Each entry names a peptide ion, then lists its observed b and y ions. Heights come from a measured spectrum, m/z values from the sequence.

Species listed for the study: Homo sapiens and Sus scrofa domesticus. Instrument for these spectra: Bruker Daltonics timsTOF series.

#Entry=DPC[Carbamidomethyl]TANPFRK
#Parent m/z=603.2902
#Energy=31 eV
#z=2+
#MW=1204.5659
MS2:
373.118 97 = b_3;
545.202 81 = b_5;
547.335 100 = y_4;
659.245 93 = b_6;
661.378 69 = y_5;
732.415 71 = y_6;
833.463 54 = y_7;
993.493 69 = y_8

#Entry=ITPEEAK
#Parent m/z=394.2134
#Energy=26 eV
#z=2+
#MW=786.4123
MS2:
215.139 36 = b_2;
347.193 45 = y_3;
476.235 33 = y_4;
570.277 30 = b_5;
573.288 100 = y_5;
674.336 56 = y_6

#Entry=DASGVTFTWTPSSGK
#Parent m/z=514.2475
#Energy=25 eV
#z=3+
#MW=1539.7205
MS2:
291.166 42 = y_3;
331.125 41 = b_4;
378.198 61 = y_4;
430.193 17 = b_5;
475.251 53 = y_5;
531.241 24 = b_6;
576.299 69 = y_6;
678.309 33 = b_7;
762.378 100 = y_7;
779.357 50 = b_8;
863.426 45 = y_8;
1010.494 28 = y_9;
1111.542 32 = y_10

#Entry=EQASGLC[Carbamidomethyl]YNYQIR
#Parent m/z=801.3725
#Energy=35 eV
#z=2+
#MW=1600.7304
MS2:
258.108 41 = b_2;
288.203 38 = y_2;
329.146 43 = b_3;
416.178 57 = b_4;
416.262 42 = y_3;
473.199 17 = b_5;
579.325 100 = y_4;
586.283 37 = b_6;
693.368 68 = y_5;
746.314 47 = b_7;
856.431 33 = y_6;
909.377 36 = b_8;
1016.462 68 = y_7;
1129.546 29 = y_8;
1186.567 23 = y_9;
1273.599 29 = y_10;
1344.636 38 = y_11

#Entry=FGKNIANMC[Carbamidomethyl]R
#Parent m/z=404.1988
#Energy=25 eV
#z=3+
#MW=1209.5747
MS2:
335.150 89 = y_2;
447.235 88 = b_4;
466.190 95 = y_3;
560.319 39 = b_5;
580.233 100 = y_4;
631.356 80 = b_6;
651.270 58 = y_5;
745.399 69 = b_7;
764.354 65 = y_6;
878.397 63 = y_7